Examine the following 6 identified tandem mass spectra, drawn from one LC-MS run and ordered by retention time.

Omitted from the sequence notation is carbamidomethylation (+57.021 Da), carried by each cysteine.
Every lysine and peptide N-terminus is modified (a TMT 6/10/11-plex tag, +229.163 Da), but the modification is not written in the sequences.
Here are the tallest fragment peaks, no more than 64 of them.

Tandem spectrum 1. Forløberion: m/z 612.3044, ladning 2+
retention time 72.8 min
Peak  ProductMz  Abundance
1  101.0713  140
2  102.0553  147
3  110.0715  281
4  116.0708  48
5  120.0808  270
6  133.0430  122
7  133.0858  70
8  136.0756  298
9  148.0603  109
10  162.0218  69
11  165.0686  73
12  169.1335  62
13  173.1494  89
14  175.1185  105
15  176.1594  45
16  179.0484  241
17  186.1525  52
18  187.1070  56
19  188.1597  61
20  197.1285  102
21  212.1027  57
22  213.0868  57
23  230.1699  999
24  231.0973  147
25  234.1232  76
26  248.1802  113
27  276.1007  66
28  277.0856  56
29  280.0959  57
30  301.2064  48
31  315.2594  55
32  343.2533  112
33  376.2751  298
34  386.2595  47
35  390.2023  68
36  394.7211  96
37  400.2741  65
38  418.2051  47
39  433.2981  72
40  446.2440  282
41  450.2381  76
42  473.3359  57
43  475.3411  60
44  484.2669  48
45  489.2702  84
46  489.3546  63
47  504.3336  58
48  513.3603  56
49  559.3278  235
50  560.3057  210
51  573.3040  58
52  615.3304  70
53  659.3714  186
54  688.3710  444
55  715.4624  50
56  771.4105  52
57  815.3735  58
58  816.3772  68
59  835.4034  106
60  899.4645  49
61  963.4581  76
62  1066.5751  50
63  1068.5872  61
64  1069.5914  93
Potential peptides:
- TDLEM(ox)QIE: 0.99
Error: -0.9 ppm; Observed mass: 1222.594 Da; Residues the ladder does not order: T1-D2
Peak identities: 148.0603: y1 +E; 446.2440: b2 +TD; 559.3278: b3 +L; 688.3710: b4 +E; 835.4034: b5 +M(ox); 963.4581: b6 +Q; 771.4105: b5-CH4SO; 899.4645: b6-CH4SO; 101.0713: immonium Q; 102.0553: immonium E; 230.1699: whole tag

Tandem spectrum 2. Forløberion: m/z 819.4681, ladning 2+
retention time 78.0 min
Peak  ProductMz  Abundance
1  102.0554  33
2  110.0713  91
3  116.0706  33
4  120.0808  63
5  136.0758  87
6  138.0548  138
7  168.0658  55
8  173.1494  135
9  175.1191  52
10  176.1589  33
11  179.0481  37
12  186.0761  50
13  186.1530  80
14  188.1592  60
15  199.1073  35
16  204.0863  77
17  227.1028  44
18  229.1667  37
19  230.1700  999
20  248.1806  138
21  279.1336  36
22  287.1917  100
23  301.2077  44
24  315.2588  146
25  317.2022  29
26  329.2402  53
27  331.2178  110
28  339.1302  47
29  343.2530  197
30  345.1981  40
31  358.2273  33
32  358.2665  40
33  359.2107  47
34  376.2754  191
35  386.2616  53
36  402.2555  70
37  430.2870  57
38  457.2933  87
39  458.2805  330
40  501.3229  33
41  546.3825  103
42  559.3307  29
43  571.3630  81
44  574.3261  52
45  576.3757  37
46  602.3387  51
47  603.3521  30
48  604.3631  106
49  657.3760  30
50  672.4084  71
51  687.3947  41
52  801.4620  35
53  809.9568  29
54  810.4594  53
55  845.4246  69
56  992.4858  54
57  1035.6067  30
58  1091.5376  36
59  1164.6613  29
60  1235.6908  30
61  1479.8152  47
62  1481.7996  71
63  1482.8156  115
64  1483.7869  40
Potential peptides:
- TAAENEFVGLK selected as M+1: 0.99
Observed mass: 1636.922 Da (M+1 peak); Residues the ladder does not order: N5-E6, G9-L10
Peak identities: 376.2754: y1 +K; 546.3825: y3 +GL; 1035.6067: y7; 1164.6613: y8 +E; 1235.6908: y9 +A; 331.2178: b1 +T; 402.2555: b2 +A; 602.3387: b4 +AE; 845.4246: b6 +NE; 992.4858: b7 +F; 1091.5376: b8 +V; 358.2665: y1-H2O; 809.9568: parent-H2O^2+; 810.4594: parent-NH3^2+; 102.0554: immonium E; 120.0808: immonium F; 230.1700: whole tag

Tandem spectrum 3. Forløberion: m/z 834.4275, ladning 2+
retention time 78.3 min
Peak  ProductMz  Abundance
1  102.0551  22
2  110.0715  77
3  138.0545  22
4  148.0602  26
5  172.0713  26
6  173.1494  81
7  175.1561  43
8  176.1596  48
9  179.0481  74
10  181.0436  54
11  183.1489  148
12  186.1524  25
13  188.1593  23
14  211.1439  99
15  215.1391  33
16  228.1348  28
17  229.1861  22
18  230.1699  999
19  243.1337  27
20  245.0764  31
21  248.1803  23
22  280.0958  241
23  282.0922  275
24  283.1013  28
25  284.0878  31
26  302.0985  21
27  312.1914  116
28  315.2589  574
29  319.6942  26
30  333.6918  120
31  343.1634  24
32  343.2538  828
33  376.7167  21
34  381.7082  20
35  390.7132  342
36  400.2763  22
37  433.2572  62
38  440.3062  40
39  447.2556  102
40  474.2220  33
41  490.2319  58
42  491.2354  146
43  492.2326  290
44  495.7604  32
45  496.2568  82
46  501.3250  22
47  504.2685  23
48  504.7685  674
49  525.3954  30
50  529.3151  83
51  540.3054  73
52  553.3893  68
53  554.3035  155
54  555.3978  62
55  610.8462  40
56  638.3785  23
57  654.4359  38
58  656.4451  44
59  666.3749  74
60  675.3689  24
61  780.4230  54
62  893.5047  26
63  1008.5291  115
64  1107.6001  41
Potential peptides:
- LGEHNIDVLEGNE: 0.99
Error: +2.4 ppm; Protein's organism: Sus scrofa; Observed mass: 1666.840 Da; Residues the ladder does not order: G11-N12
Peak identities: 148.0602: y1 +E; 343.2538: b1 +L; 400.2763: b2 +G; 529.3151: b3 +E; 666.3749: b4 +H; 780.4230: b5 +N; 893.5047: b6 +I; 447.2556: b6^2+; 1008.5291: b7 +D; 504.7685: b7^2+; 1107.6001: b8 +V; 554.3035: b8^2+; 610.8462: b9^2+ +L; 675.3689: b10^2+ +E; 245.0764: y2-NH3; 302.0985: y3-NH3; 495.7604: b7-H2O^2+; 496.2568: b7-NH3^2+; 315.2589: a1; 501.3250: a3; 638.3785: a4; 172.0713: int GN; 215.1391: int LE-CO; 228.1348: int NI; 243.1337: int LE; 343.1634: int NID; 102.0551: immonium E; 110.0715: immonium H; 230.1699: whole tag

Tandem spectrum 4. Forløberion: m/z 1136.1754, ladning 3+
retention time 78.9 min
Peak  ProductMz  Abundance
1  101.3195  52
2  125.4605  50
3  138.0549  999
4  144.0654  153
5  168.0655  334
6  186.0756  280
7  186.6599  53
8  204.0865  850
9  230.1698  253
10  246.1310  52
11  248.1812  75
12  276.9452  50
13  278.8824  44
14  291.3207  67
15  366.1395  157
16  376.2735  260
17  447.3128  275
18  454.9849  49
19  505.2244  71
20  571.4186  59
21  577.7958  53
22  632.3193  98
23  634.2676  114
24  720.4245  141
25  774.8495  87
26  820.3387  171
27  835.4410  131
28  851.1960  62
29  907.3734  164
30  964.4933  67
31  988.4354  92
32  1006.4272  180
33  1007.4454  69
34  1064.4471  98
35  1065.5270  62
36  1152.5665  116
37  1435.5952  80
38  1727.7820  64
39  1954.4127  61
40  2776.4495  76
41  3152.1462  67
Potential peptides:
- CDEWSVNSGGNIECESAQSTEDCIAK selected as M+2: 0.98
Observed mass: 3405.504 Da (M+2 peak); Residues the ladder does not order: C1-D2, N7-N11, I12-E13, C14-Q18, C23-I24
Peak identities: 376.2735: y1 +K; 447.3128: y2 +A; 720.4245: y4 +CI; 835.4410: y5 +D; 964.4933: y6 +E; 1065.5270: y7 +T; 1152.5665: y8 +S; 1727.7820: y13; 505.2244: b2 +CD; 634.2676: b3 +E; 820.3387: b4 +W; 907.3734: b5 +S; 1006.4272: b6 +V; 1435.5952: b11; 988.4354: b6-H2O; 230.1698: whole tag

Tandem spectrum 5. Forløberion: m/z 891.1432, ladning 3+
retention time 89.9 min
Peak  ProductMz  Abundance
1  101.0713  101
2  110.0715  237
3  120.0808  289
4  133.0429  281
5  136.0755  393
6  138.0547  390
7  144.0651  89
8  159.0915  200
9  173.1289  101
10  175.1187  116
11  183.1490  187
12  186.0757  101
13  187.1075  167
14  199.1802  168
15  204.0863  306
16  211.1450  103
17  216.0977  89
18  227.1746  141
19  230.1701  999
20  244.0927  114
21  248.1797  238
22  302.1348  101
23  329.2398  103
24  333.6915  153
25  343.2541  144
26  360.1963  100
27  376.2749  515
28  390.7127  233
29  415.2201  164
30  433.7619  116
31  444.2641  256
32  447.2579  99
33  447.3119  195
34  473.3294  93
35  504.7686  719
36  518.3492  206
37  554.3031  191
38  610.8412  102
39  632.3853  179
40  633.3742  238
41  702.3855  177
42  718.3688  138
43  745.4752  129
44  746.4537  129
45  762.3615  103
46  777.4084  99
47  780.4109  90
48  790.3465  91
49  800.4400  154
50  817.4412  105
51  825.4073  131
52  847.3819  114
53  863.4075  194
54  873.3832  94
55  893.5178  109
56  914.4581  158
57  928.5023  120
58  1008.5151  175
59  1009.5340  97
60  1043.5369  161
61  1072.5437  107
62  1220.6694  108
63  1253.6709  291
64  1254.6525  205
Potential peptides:
- LGEHNIDVLEGNEQFIN(deam)AAK selected as M+1: 0.85
Protein's organism: Sus scrofa; Observed mass: 2670.408 Da (M+1 peak); Residues the ladder does not order: G2-H4, E10-E13, Q14-F15
Peak identities: 376.2749: y1 +K; 447.3119: y2 +A; 518.3492: y3 +A; 633.3742: y4 +N(deam); 746.4537: y5 +I; 343.2541: b1 +L; 333.6915: b4^2+ +GEH; 780.4109: b5 +N; 390.7127: b5^2+; 447.2579: b6^2+ +I; 504.7686: b7^2+ +D; 554.3031: b8^2+ +V; 1220.6694: b9 +L; 610.8412: b9^2+; 825.4073: b13^2+; 101.0713: immonium Q; 110.0715: immonium H; 120.0808: immonium F; 230.1701: whole tag

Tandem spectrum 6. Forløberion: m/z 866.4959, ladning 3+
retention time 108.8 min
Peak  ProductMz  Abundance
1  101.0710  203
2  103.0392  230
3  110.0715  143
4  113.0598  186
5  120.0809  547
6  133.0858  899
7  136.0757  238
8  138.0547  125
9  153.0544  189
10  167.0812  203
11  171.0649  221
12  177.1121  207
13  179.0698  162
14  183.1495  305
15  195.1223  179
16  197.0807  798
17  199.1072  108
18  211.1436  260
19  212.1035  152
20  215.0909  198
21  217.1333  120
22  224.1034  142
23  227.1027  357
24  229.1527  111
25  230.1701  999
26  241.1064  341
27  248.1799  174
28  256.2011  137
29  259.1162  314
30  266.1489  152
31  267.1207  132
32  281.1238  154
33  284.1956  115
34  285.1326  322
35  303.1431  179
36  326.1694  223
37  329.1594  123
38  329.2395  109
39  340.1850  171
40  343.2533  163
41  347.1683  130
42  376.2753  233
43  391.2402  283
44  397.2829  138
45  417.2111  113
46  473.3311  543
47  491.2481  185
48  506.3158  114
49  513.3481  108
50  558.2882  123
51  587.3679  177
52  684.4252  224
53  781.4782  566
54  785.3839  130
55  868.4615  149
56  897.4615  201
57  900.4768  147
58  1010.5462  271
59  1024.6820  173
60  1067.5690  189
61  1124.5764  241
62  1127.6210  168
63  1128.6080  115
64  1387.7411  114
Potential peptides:
- CPAPELLGGPSVFIFPPNPK selected as M+2: 0.90
Observed mass: 2596.466 Da (M+2 peak); Residues the ladder does not order: C1-A3, P4-L6, P10-F15
Peak identities: 376.2753: y1 +K; 473.3311: y2 +P; 587.3679: y3 +N; 684.4252: y4 +P; 781.4782: y5 +P; 391.2402: y5^2+; 558.2882: b3 +CPA; 897.4615: b6 +PEL; 1010.5462: b7 +L; 1067.5690: b8 +G; 1124.5764: b9 +G; 212.1035: int GGP; 266.1489: int PAP; 284.1956: int LLG; 340.1850: int PEL; 120.0809: immonium F; 230.1701: whole tag

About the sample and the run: The analysed material came from Equus caballus. The sample: material: saliva; mixed conditions: acute abdominal disease and healthy horses with pooled internal standard. The protease used was trypsin. The data come from Q Exactive Plus.